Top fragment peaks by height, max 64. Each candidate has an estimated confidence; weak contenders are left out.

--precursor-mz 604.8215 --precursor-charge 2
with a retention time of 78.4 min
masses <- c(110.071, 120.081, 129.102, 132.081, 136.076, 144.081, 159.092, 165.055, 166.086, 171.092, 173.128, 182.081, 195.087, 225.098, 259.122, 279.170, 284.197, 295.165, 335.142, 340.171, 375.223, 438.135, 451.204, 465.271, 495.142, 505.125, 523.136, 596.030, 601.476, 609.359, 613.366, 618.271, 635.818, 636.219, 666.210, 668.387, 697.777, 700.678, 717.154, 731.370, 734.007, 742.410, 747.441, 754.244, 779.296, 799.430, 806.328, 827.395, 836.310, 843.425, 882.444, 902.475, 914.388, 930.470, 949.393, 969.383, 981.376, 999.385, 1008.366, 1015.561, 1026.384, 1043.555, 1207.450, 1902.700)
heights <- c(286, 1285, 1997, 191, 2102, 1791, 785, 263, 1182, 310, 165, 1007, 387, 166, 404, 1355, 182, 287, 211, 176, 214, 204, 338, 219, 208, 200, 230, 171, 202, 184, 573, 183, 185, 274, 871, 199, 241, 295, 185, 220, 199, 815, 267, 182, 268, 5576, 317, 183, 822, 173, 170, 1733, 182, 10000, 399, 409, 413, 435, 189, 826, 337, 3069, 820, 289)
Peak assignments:
120.081 F immonium
166.086 y1
279.170 y2
613.366 b5
742.410 b6
799.430 b7
902.475 a8
930.470 b8
1015.561 a9
1043.555 b9
Peptide candidates:
1. RETLLEGMLF [near certain, 99%]
Modifications: none; Theoretical neutral mass: 1207.6271 Da; Precursor mass error: +1.1 ppm; Matched intensity: 55%; From protein: Low density lipoprotein receptor adapter protein 1 (LDLRAP1, Q5SW96); Location: 39-48; Observed mass: 1207.628 Da; Order not shown by the fragments: R1-L5

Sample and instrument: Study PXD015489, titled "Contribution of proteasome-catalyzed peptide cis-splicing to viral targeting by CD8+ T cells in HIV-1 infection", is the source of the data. Sample source (organism): Homo sapiens. Sample details: strain: C8166; material: T cell line cells; treatment: uninfected; extract: HLA class I-bound peptides (W6/32 immunoprecipitation). The spectra come from peptides that were not subjected to protease digestion. The peptides were measured on Orbitrap Fusion Lumos.